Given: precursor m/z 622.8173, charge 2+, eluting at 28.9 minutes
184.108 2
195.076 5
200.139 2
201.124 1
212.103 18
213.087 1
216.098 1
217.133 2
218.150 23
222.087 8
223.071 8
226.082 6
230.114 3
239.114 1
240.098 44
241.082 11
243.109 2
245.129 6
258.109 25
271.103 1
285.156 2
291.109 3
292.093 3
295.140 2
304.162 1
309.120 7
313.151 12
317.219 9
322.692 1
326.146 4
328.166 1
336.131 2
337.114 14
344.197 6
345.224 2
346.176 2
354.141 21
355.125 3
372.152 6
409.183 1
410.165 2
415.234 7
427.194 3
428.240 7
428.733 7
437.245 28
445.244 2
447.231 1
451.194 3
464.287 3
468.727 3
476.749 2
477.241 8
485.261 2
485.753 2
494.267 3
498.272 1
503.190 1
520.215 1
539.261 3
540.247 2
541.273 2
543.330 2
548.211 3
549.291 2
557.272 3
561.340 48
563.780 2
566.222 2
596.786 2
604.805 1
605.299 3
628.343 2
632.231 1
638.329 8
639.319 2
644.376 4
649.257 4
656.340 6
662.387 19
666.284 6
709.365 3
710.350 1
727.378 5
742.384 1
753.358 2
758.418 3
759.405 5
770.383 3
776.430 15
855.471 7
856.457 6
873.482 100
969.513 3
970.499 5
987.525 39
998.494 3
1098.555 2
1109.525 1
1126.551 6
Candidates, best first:
- EQNPNTPFVAK (0.99)
Formula: C55H85N15O18; Theoretical neutral mass: 1243.6197 Da; Error: +0.3 ppm; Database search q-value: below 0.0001; Protein match: Endoplasmic oxidoreductin-1 (CTHT_0058530, G0SCV7); Position in protein: 264-274; Organism: Chaetomium thermophilum; Observed mass: 1243.620 Da
Fragment ions:
218.150  y2 +AK
317.219  y3 +V
464.287  y4 +F
561.340  y5 +P
662.387  y6 +T
776.430  y7 +N
873.482  y8 +P
437.245  y8++
987.525  y9 +N
494.267  y9++
258.109  b2 +EQ
372.152  b3 +N
200.139  y2-H2O
201.124  y2-NH3
644.376  y6-H2O
322.692  y6-H2O++
758.418  y7-H2O
759.405  y7-NH3
855.471  y8-H2O
856.457  y8-NH3
428.240  y8-H2O++
428.733  y8-NH3++
969.513  y9-H2O
970.499  y9-NH3
485.261  y9-H2O++
485.753  y9-NH3++
1098.555  y10-NH3
549.291  y10-H2O++
240.098  b2-H2O
241.082  b2-NH3
354.141  b3-H2O
355.125  b3-NH3
451.194  b4-H2O
566.222  b5-NH3
666.284  b6-H2O
230.114  a2
184.108  internal NP-CO
212.103  internal NP
216.098  internal NT
217.133  internal PF-CO
243.109  internal QN
245.129  internal PF
295.140  internal PNT-H2O
313.151  internal PNT
326.146  internal NPN
328.166  internal TPF-H2O
344.197  internal PFV
346.176  internal TPF
415.234  internal PFVA
427.194  internal NPNT
445.244  internal TPFV
557.272  internal PNTPF
656.340  internal PNTPFV

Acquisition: Derived from Thermochaetoides thermophila. Sample details: material: purified mitochondrial complex I. The proteins underwent trypsin digestion. MS2 spectra: HCD, acquired on Orbitrap Fusion Lumos.